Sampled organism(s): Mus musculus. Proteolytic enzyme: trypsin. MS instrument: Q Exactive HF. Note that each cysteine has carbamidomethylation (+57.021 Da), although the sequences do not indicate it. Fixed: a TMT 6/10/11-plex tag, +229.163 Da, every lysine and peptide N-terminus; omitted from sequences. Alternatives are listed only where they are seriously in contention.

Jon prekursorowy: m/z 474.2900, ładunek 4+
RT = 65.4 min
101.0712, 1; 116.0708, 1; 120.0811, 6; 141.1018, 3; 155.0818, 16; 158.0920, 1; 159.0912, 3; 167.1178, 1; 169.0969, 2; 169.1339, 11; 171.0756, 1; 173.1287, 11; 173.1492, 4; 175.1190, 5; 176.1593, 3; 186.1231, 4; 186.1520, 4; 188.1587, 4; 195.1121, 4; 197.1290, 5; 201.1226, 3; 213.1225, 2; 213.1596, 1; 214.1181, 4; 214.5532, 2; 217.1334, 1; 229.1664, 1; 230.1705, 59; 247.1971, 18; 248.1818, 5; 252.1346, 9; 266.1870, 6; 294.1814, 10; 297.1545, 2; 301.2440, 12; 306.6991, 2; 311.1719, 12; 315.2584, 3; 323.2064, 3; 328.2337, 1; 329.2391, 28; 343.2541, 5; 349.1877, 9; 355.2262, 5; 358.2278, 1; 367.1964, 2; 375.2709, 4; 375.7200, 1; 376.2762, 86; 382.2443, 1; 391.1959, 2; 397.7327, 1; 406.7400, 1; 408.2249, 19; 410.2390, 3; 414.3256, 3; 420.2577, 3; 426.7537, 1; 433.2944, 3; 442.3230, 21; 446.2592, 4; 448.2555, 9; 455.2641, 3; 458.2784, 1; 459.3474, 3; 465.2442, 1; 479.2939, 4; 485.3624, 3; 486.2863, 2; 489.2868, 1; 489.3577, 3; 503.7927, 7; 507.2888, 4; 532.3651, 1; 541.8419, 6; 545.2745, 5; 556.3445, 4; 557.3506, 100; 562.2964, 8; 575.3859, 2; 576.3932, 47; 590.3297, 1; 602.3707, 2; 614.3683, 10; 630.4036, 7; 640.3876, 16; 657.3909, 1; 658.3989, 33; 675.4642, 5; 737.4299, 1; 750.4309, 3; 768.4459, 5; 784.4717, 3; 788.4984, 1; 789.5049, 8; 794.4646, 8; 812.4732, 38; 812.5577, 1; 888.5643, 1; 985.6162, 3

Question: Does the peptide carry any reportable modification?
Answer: No reportable modification.

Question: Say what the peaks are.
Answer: 376.2762 (y1 +K), 576.3932 (y3 +TV), 675.4642 (y4 +V), 789.5049 (y5 +N), 541.8419 (y8^2 +PPV), 329.2391 (b1 +V), 442.3230 (b2 +L), 557.3506 (b3 +D), 658.3989 (b4 +T), 812.4732 (b6 +PG), 640.3876 (b4-18), 794.4646 (b6-18), 301.2440 (a1), 414.3256 (a2), 630.4036 (a4), 155.0818 (internal PG), 167.1178 (internal PP-28), 169.1339 (internal PV-28), 173.1287 (internal VT-28), 186.1231 (internal VN-28), 195.1121 (internal PP), 197.1290 (internal PV), 201.1226 (internal VT), 214.1181 (internal VN), 252.1346 (internal PGP), 294.1814 (internal PPV), 311.1719 (internal PVN), 349.1877 (internal PGPP), 408.2249 (internal PPVN), 410.2390 (internal PVNV), 448.2555 (internal PGPPV), 562.2964 (internal PGPPVN), 230.1705 (intact tag)

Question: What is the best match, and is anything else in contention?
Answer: VLDTPGPPVNVTVK
Match probability: 90%
Alternative assignments: none in contention

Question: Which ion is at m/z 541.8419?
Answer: The m/z 541.8419 peak is y8^2, meaning the last 8 residues (PPVNVTVK), charge 2+.

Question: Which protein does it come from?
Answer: Titin (Ttn, A2ASS6), residues 21572 to 21585.

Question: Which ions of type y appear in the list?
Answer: y1, y3, y4, y5 and y8.

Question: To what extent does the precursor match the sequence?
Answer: m/z (calc) = 474.2908; error = -1.7 ppm.